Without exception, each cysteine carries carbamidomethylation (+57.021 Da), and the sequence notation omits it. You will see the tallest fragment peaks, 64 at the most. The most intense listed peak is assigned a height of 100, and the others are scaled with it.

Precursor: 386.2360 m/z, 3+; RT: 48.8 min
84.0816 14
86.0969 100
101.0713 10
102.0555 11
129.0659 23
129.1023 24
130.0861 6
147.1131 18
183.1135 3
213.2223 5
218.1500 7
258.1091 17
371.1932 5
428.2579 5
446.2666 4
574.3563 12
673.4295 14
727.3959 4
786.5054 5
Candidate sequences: {"IGAELVKEVAK": "99%"}
Calculated monoisotopic mass: 1155.6863 Da
Bond coverage: 6 of 10
Measured neutral mass: 1155.686 Da
Assigned peaks:
147.1131  y1
218.1500  y2
446.2666  y4
574.3563  y5
673.4295  y6
786.5054  y7
371.1932  b4
129.1023  y1-H2O
130.0861  y1-NH3
101.0713  int GA-CO
129.0659  int GA
258.1091  int GAE
84.0816  imm K-NH3
86.0969  imm L/I
102.0555  imm E

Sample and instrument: The analysed material came from Microbacterium sp. Conditions of this sample: strain: Viu2A. The digesting enzyme was trypsin. Instrument used: Q Exactive HF.